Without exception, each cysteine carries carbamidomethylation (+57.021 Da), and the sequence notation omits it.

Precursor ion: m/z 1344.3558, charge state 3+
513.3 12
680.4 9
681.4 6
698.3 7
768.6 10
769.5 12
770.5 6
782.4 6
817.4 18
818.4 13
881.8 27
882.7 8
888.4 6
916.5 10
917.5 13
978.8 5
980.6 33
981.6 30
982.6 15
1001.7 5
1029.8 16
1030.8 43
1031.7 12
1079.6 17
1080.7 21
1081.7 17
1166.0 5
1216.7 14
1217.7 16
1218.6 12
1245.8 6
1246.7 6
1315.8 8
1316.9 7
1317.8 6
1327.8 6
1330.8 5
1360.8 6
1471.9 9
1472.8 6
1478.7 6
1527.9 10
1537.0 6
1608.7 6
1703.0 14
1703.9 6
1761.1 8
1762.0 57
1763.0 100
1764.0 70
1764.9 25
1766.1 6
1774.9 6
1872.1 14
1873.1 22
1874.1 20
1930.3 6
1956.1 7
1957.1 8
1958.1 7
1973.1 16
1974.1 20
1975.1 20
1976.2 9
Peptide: IRQDNAAFLSQNITEAVTPTVPEGYVHVYHQYTIR, confident
Mods: none; Chemical formula: C181H276N50O55; Precursor error: +2.9 ppm; Explained intensity: 39%; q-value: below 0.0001; Precursor neutral mass: 4030.046 Da; Stretches of unproven order: I1-D4, L9-I13, T14-E15, A16-V17, P19-V21, P22-E23, Q31-R35
Fragment assignments:
- y5, 680.4
- y6, 817.4
- y7, 980.6
- y8, 1079.6
- y9, 1216.7
- y10, 1315.8
- y11, 1478.7
- y12++, 768.6
- y14, 1762.0
- y14++, 881.8
- y18++, 1080.7
- y20++, 1166.0
- y30++, 1703.0
- b4, 513.3
- b6, 698.3
- b7, 769.5
- b8, 916.5
- b13, 1471.9
- b17, 1872.1
- b18, 1973.1
- b18-NH3, 1956.1
- a12, 1330.8
- b7 13C, 770.5
- y10 13C, 1316.9
- b13 13C, 1472.8
- b18-NH3 13C, 1957.1
- b18 13C, 1974.1

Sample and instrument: Source species: Cutibacterium granulosum DSM 20700. Enzyme: trypsin. MS/MS on Orbitrap Fusion Lumos, fragmentation by CID. Fragments were measured at unit resolution, so match them within 0.5 m/z.